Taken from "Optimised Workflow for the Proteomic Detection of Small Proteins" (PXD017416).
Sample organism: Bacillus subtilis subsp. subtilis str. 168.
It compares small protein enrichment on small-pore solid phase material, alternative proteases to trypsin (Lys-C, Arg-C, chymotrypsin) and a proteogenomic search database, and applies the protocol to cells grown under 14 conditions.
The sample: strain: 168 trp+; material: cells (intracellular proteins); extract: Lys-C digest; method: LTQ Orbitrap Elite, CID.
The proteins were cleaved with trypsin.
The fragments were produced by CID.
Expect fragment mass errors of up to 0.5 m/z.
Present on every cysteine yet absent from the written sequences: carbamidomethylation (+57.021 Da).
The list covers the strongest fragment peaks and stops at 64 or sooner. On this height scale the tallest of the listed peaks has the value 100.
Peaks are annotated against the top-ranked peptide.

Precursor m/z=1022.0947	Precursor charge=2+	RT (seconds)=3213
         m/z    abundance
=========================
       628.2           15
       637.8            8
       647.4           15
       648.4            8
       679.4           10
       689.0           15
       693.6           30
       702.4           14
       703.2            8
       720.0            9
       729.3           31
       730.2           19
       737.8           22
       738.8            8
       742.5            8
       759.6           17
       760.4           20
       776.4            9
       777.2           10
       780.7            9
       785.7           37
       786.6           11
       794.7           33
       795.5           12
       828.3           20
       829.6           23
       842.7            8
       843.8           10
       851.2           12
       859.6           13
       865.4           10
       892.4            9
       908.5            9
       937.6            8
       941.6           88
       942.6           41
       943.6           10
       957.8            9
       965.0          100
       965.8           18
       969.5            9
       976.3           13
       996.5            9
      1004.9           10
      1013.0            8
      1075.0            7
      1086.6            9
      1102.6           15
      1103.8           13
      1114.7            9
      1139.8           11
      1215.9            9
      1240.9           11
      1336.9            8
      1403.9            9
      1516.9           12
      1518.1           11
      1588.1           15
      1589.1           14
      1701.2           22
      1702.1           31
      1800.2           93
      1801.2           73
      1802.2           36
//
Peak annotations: 1102.6 -> y10, 1215.9 -> y11, 965.0 -> y18++, 628.2 -> b6, 828.3 -> b8, 941.6 -> b9, 1139.8 -> b11, 1240.9 -> b12, 1403.9 -> b13, 1516.9 -> b14, 1588.1 -> b15, 794.7 -> b15++, 1701.2 -> b16, 851.2 -> b16++, 1800.2 -> b17, 785.7 -> y7-H2O or b15-H2O++, 1013.0 -> parent-H2O++, 942.6 -> b9 isotope, 1103.8 -> y10 isotope, 1518.1 -> b14 isotope, 1589.1 -> b15 isotope, 1801.2 -> b17 isotope
Interpretation: DIGRSVSLLPTTYIAIVPK
Estimated probability: 99%
Chemical formula: C94H159N23O27; Theoretical neutral mass: 2042.1776 Da; Mass error: -1.3 ppm; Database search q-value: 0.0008; Protein match: Lactate utilization protein C (lutC, O32259); Position in protein: 160-178; Species: Bacillus subtilis; Precursor neutral mass: 2042.175 Da; Order not fixed by the main ion series: I2-V6, S7-L8, P10-T11, P18-K19